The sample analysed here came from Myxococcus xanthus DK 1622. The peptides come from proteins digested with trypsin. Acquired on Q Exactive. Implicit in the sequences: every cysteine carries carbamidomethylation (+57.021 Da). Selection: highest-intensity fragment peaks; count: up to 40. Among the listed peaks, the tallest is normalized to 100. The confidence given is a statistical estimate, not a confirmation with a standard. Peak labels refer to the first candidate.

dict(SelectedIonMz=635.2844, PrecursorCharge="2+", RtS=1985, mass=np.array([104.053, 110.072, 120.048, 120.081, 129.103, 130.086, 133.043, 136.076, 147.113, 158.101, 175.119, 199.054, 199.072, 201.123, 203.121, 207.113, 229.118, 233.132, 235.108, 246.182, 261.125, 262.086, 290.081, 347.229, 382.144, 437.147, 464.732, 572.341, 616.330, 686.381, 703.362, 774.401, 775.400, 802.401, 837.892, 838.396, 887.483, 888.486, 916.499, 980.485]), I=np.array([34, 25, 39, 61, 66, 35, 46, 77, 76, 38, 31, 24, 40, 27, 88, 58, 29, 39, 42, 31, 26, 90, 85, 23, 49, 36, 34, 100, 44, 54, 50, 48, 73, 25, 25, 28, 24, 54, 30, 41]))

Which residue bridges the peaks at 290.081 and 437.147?
That is a gap of 147.066, so it matches phenylalanine (F) (residue mass 147.068).

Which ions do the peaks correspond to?
y1 +K (147.113), y3 +SI (347.229), y6 +PGA (572.341), y7 +N (686.381), y9 +FM(ox) (980.485), b2 +CE (290.081), b3 +F (437.147), y1-H2O (129.103), y1-NH3 (130.086), a1 (133.043), a2 (262.086), immonium M (104.053), immonium F (120.081)

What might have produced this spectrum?
CEFM(ox)NPGASIK, 99%
Probable co-eluting peptide: AYM(ox)LASPSGEVK, 2+, precursor 634.81. Ions: b2 (235.108), y2 (246.182), b3 (382.144), y6 (616.330), y7 (703.362), y8 (774.401), y9 (887.483)